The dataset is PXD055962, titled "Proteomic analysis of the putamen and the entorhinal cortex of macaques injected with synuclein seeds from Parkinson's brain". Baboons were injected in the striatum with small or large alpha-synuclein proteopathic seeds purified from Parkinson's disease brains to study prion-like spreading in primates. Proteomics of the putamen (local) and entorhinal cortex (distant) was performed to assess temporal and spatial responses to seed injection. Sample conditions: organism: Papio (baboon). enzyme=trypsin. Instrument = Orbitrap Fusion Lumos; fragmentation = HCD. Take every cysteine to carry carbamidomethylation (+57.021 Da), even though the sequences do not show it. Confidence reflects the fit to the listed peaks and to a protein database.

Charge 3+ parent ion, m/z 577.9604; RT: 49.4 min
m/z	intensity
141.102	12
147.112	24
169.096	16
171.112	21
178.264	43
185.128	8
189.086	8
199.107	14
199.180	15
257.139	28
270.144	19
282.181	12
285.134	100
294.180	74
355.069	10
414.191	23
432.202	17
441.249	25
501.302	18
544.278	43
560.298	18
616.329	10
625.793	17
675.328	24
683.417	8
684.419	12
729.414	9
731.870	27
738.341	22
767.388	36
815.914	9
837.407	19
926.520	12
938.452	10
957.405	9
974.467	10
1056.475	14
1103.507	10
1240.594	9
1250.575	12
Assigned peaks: 147.112 is y1 +K | 294.180 is y2 +F | 738.341 is y6 | 837.407 is y7 +V | 974.467 is y8 +H | 1103.507 is y9 +E | 1250.575 is y10 +F | 625.793 is y10++ | 675.328 is y11++ +V | 731.870 is y12++ +L | 767.388 is y13++ +A | 815.914 is y14++ +P | 544.278 is y14+++ | 199.107 is b2 +TP | 270.144 is b3 +A | 171.112 is a2 | 141.102 is internal PA-CO | 169.096 is internal PA | 185.128 is internal AL | 282.181 is internal PAL
Best hit: TPALVFEHVNNTDFK 99%
Formula: C79H118N20O24 | Calculated mass: 1730.8628 Da | Mass error: -2.0 ppm | Share of listed intensity explained: 52% | Bond coverage: 11 of 14 | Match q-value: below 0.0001 | Neutral mass: 1730.859 Da